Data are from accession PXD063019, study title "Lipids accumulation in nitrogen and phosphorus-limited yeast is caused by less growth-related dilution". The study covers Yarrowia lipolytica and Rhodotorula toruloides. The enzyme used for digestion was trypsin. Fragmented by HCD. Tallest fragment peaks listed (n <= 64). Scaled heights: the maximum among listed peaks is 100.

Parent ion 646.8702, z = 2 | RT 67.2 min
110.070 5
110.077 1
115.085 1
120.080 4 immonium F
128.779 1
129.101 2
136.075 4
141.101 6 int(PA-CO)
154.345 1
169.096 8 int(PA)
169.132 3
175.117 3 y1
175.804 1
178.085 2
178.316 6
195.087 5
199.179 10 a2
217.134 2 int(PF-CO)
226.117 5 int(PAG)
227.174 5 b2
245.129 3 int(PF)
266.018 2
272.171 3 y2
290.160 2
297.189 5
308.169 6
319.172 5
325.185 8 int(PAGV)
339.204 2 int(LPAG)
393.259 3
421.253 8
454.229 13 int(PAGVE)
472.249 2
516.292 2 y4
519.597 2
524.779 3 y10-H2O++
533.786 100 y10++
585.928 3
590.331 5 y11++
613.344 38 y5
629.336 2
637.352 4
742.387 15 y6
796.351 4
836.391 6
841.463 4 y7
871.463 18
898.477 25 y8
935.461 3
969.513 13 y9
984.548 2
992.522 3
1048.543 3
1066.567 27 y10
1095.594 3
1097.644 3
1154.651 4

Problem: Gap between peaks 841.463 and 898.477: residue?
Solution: The gap equals 57.014 and corresponds to glycine (G), which has a residue mass of 57.021.

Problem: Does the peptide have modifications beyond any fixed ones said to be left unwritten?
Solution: No, none to report.

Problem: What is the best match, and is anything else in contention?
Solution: ILPAGVEPPFPR [secure]

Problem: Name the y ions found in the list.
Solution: y1, y2, y4, y5, y6, y7, y8, y9, y10 and y11.